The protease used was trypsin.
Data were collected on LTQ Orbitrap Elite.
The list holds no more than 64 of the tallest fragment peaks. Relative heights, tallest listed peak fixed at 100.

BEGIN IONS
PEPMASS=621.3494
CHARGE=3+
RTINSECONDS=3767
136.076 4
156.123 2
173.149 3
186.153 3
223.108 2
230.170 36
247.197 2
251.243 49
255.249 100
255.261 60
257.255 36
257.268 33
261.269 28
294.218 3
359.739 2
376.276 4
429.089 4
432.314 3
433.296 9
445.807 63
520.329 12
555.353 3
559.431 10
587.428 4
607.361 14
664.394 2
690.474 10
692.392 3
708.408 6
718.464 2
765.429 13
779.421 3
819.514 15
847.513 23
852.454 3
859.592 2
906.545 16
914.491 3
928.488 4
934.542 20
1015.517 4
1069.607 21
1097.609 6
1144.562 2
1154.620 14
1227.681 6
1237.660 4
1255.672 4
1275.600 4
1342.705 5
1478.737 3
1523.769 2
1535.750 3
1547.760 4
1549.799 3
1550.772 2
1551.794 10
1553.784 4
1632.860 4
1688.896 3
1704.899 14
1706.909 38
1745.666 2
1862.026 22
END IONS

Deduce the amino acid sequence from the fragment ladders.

The neutral mass is 1861.026 Da for the 3+ precursor at m/z 621.3494.

y series from the C-terminal end, starting value H2O + H+ (19.018):
y1 376.276: +357.258 = K(+229.16)
y2 433.296: +57.020 = G
y3 520.329: +87.033 = S
y4 607.361: +87.032 = S
y5 708.408: +101.047 = T
y6 765.429: +57.021 = G
y7 928.488: +163.059 = Y
y8 1015.517: +87.029 = S
y9 1144.562: +129.045 = E
y10 1275.600: +131.038 = M
How far from the last y ion to MH+? 586.43 = K(+229.16) with the terminal +229.16

Series: b; read from: N-terminus; start: a proton (1.007):
b1 587.428: +586.421 = K(+229.16) with the terminal +229.16
b2 718.464: +131.036 = M
b3 847.513: +129.049 = E
b4 934.542: +87.029 = S
b5 1097.609: +163.067 = Y
b6 1154.620: +57.011 = G
b7 1255.672: +101.052 = T
b8 1342.705: +87.033 = S
Delta mass, final b ion to full peptide (MH+ minus water): 501.32 = an unread stretch

Calculated mass 1861.022 Da; matched peptide [TMT6plex]-K[TMT6plex]MESYGTSSGK[TMT6plex].

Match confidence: secure, 99%
Matched peaks:
136.076: Imm-Y
230.170: cleaved tag
294.218: b1^2
359.739: b2^2
376.276: y1
433.296: y2
520.329: y3
559.431: a1
587.428: b1
607.361: y4
690.474: a2
708.408: y5
718.464: b2
765.429: y6
819.514: a3
847.513: b3
906.545: a4
928.488: y7
934.542: b4
1015.517: y8
1069.607: a5
1097.609: b5
1144.562: y9
1154.620: b6
1227.681: a7
1237.660: b7-18
1255.672: b7
1275.600: y10
1342.705: b8
1862.026: precursor